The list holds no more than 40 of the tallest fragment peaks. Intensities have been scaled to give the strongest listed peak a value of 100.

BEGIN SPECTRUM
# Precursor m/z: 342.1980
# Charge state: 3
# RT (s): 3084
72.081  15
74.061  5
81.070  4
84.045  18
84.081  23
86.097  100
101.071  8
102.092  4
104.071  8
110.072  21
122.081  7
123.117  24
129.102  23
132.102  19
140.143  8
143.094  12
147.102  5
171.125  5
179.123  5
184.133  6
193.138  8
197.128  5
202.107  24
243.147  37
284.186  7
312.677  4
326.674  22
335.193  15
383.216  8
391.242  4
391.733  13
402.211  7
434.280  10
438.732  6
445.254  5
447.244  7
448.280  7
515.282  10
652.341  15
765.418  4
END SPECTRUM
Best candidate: KEASVHIQL
Estimated confidence: almost certain
Modified residues: none | Elemental formula: C45H77N13O14 | Theoretical neutral mass: 1023.5713 Da | Precursor error: +0.9 ppm | Taxon: Homo sapiens
Annotation: 72.081 is immonium V, 84.045 is immonium E-H2O, 84.081 is immonium K-NH3, 86.097 is immonium L/I, 101.071 is immonium Q, 110.072 is immonium H, 132.102 is y1, 326.674 is b6++, 383.216 is b7++, 438.732 is b8-NH3++, 447.244 is b8++, 515.282 is b5, 652.341 is b6, 765.418 is b7

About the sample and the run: The sample comes from Homo sapiens. Recorded for this sample: strain: HMy2.C1R transfected with HLA-B*40:02; material: B lymphoblastoid cells; extract: HLA class I-bound peptides (W6/32 immunoaffinity, acid elution). Digestion: none; peptides measured without protease treatment. Setup: Q Exactive, HCD.